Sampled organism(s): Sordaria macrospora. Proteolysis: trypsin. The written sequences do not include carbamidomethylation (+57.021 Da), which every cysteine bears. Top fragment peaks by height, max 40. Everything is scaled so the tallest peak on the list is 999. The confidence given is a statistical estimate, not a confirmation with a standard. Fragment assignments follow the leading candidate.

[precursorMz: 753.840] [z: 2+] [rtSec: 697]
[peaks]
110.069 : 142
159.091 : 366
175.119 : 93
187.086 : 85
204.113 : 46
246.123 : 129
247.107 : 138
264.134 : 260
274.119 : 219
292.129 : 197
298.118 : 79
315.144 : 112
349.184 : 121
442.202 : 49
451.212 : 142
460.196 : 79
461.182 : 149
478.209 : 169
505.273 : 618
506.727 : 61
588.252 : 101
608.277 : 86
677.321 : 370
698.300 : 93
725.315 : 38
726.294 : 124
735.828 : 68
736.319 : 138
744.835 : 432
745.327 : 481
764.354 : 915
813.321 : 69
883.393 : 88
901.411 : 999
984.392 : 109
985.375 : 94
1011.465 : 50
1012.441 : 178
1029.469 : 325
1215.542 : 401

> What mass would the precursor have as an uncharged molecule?
From (m/z − 1.00728) × 2 we get 1505.665 Da.

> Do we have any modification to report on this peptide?
No, none.

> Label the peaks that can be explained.
175.119 → y1
349.184 → y3
505.273 → y5
677.321 → y7
764.354 → y8
901.411 → y9
451.212 → y9++
1029.469 → y10
1215.542 → y11
608.277 → y11++
292.129 → b2
478.209 → b3
883.393 → y9-H2O
442.202 → y9-H2O++
1011.465 → y10-H2O
1012.441 → y10-NH3
506.727 → y10-NH3++
274.119 → b2-H2O
460.196 → b3-H2O
461.182 → b3-NH3
588.252 → b4-H2O
725.315 → b5-H2O
726.294 → b5-NH3
984.392 → b8-H2O
985.375 → b8-NH3
264.134 → a2
744.835 → precursor-H2O++
745.327 → precursor-NH3++
315.144 → internal-WQ
110.069 → Imm-H
159.091 → Imm-W

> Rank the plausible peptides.
QYWQHSGDGVSSR
Confidence: 99%

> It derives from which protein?
cystathionine gamma-synthase (SMACR_08318, A0A8S8ZR56), residues 67 to 79.

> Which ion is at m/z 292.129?
Ion: b2. m/z: 292.129. Corresponds to the first 2 residues (QY), charge 1+.

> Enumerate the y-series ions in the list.
y1, y3, y5, y7, y8, y9, y10 and y11.

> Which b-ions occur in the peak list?
b2 and b3.